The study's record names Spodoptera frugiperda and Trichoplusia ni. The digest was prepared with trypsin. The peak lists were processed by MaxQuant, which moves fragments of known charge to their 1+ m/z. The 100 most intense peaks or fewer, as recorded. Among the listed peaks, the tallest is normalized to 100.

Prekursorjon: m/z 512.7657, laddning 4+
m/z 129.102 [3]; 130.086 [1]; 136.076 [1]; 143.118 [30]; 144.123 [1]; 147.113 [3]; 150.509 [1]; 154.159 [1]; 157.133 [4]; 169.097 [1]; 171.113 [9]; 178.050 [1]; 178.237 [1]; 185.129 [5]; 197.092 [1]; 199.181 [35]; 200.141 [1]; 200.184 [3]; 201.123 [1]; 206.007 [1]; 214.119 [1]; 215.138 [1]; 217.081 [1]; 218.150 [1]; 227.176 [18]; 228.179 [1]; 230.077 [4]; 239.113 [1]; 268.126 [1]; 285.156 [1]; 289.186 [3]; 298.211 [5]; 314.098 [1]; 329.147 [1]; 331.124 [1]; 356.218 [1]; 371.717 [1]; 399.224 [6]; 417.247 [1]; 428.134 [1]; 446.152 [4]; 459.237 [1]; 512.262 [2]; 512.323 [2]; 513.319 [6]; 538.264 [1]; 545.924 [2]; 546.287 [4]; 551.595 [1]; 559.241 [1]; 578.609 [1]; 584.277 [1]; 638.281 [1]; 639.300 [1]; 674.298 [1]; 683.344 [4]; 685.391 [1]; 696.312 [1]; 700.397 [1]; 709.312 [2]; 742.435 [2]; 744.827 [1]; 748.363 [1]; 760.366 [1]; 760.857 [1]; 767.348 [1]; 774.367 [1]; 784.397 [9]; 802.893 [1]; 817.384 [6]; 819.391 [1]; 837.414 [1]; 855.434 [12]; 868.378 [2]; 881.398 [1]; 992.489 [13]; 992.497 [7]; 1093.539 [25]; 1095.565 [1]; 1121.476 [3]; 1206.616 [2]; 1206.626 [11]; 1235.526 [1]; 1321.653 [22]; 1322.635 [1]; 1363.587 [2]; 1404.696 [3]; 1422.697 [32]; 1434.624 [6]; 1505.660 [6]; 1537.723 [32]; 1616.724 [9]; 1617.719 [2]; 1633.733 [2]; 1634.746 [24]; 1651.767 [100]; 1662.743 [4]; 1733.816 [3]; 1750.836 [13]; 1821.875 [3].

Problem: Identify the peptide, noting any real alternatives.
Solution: LLAVNDTDITHATHEQAAK
Conf.: near certain, 99%

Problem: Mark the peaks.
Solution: 1651.77 [y15]; 199.18 [a2]; 1422.70 [y13]; 1537.72 [y14]; 143.12 [int(AV-CO)]; 1093.54 [y10]; 1634.75 [y15-NH3]; 1321.65 [y12]; 227.18 [b2]; 1750.84 [y16]; 992.49 [y9]; 855.43 [y8]; 1206.63 [y11]; 171.11 [int(AV)]; 784.40 [y7]; 817.38 [y15-H2O++]; 298.21 [b3]; 185.13 [int(LA)]; 683.34 [y6]; 157.13 [int(LA-CO)]; 446.15 [int(NDTD)]; 230.08 [int(ND)]; 546.29 [y5]; 1733.82 [y16-NH3]; 200.18 [a2 isotope]; 129.10 [y1-H2O]; 289.19 [y3]; 1821.88 [y17]; 147.11 [y1]; 1404.70 [y13-H2O]; 1633.73 [y15-H2O]; 760.86 [y14-NH3++]; 214.12 [int(VN)]; 417.25 [y4]; 760.37 [y14-H2O++]; 285.16 [int(AVN)]; 584.28 [y16+++]; 329.15 [int(VND)]; 218.15 [y2]; 130.09 [y1-NH3]; 228.18 [b2 isotope]; 144.12 [int(AV-CO) isotope]; 538.26 [y10-H2O++]; 217.08 [int(DT)]; 201.12 [y2-NH3]; 837.41 [y8-H2O]; 200.14 [y2-H2O]; 215.14 [int(IT)]; 239.11 [int(TH)]; 331.12 [int(NDT)]

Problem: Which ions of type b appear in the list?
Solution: b2 and b3.

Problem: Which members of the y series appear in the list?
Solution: y1, y2, y3, y4, y5, y6, y7, y8, y9, y10, y11, y12, y13, y14, y15, y16 and y17.